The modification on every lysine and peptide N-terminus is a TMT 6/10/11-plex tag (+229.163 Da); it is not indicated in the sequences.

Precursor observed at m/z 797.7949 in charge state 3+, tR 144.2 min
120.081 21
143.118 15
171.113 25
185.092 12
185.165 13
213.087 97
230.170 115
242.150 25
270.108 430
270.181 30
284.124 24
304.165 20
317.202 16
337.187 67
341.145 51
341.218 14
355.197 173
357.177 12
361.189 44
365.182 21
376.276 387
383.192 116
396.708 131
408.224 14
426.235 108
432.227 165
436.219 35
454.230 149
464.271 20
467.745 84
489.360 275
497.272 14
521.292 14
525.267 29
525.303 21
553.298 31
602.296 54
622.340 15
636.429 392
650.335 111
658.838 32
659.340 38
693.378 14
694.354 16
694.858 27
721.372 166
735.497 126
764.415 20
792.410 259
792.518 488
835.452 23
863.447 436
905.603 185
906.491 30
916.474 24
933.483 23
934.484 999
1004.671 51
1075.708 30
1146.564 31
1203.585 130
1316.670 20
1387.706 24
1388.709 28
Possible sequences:
#1 SFGEAAAAPDGLAVLGVFLK 99%
Modifications: only the fixed ones
Elemental formula: C106[13C]8H181N23[15N]2O30
Intensity explained: 83%
Bonds covered: 18 of 19
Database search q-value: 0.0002
Organism: Drosophila melanogaster
Measured neutral mass: 2390.363 Da
Fragment assignments: imm F 120.08 | GL-CO internal 143.12 | GL internal 171.11 | PD-CO internal 185.09 | PD internal 213.09 | whole tag 230.17 | GLA internal 242.15 | PDG internal 270.11 | VLG internal 270.18 | APD internal 284.12 | GVF internal 304.17 | b1 317.20 | APDG internal 341.15 | GLAV internal 341.22 | DGLA internal 357.18 | y1 376.28 | PDGL internal 383.19 | PDGLA internal 454.23 | b2 464.27 | y2 489.36 | b3 521.29 | PDGLAV internal 553.30 | a4 622.34 | y3 636.43 | b4 650.34 | a5 693.38 | b5 721.37 | y4 735.50 | a6 764.42 | b6 792.41 | y5 792.52 | a7 835.45 | b7 863.45 | y6 905.60 | a8 906.49 | b8-H2O 916.47 | b8 934.48 | y7 1004.67 | y8 1075.71 | b10 1146.56 | b11 1203.59 | b12 1316.67 | b13 1387.71 | b13 iso1 1388.71

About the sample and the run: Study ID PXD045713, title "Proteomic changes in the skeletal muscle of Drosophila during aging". The sample was sourced from Drosophila melanogaster. Conditions of this sample: run type: fraction series; strain: w1118; material: thorax (skeletal muscle), male; mixed conditions: age 1 week and 8 weeks; fraction: 9. Protease used: trypsin. Spectra were recorded on Orbitrap Fusion using HCD fragmentation.